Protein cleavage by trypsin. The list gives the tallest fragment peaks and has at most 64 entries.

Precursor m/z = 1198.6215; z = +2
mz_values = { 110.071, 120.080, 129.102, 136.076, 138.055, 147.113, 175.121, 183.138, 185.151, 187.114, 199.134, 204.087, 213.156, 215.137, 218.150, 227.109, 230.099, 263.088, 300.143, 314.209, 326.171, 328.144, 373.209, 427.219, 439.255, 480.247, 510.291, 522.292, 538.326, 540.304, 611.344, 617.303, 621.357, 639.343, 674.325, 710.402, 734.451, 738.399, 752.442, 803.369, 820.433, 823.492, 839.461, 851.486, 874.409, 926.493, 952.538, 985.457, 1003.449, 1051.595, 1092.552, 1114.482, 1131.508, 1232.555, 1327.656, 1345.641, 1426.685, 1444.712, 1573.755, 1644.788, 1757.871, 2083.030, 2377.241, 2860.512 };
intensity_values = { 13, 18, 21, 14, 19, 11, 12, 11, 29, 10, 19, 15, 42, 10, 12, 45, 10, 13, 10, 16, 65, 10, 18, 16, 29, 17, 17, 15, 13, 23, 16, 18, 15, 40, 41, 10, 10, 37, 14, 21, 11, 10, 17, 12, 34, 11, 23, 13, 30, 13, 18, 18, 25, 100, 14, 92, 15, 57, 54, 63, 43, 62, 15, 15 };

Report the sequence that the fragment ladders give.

At charge 2+, a precursor m/z of 1198.6215 gives a neutral mass of 2395.228 Da.

The y series goes from the C-terminus, and its starting value is water plus a proton (19.018):
y1 147.113: +128.095 = K
y2 218.150: +71.037 = A
y4 480.247: +262.097 = a gap, perhaps D + F, or M + M
y5 617.303: +137.056 = H
y6 674.325: +57.022 = G
y7 803.369: +129.044 = E
y8 874.409: +71.040 = A
y9 1003.449: +129.040 = E
y10 1131.508: +128.059 = Q
y11 1232.555: +101.047 = T
y12 1345.641: +113.086 = L/I
y13 1444.712: +99.071 = V
y14 1573.755: +129.043 = E
y15 1644.788: +71.033 = A
y16 1757.871: +113.083 = L/I
y(n) 2083.030: +325.159 = an unread stretch
MH+ minus the last y ion: 313.21 = an unread stretch

Reading the b ions from the N-terminus, with a proton (1.007) as the start:
b(n) 314.209: +313.202 = an unread stretch
b(n) 540.304: +226.095 = a gap, perhaps E + P
b(n) 823.492: +283.188 = an unread stretch
b(n) 952.538: +129.046 = E
b(n) 1051.595: +99.057 = V

The complement of y 1757.871 lies 99.07 from b 540.304: V

So far the sequence reads [gap 313.202][gap 226.095]VLAEVLTQEAEGH[gap 262.097]AK, with masses in place of the unread parts. Any L could be I.

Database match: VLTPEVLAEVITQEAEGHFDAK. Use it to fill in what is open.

The gap of 313.202 is VLT, calculated 313.200.
The gap of 226.095 is PE, calculated 226.095.
The gap of 262.097 is FD, calculated 262.095.
Peptide mass: 2395.227 Da (calculated).

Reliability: 99%
Labelled peaks:
imm H 110.071
imm F 120.080
y1-18 129.102
y1 147.113
y2 218.150
b3 314.209
internal PEV 326.171
internal TPEV 427.219
internal PEVL 439.255
y4 480.247
internal PEVLA 510.291
b5-18 522.292
b5 540.304
y5 617.303
b6-18 621.357
y6 674.325
b7-18 734.451
y7 803.369
b8 823.492
y8 874.409
b9 952.538
y9 1003.449
b10 1051.595
y20^2 1092.552
y10-17 1114.482
y10 1131.508
y11 1232.555
y12 1345.641
y13-18 1426.685
y13 1444.712
y14 1573.755
y15 1644.788
y16 1757.871
y19 2083.030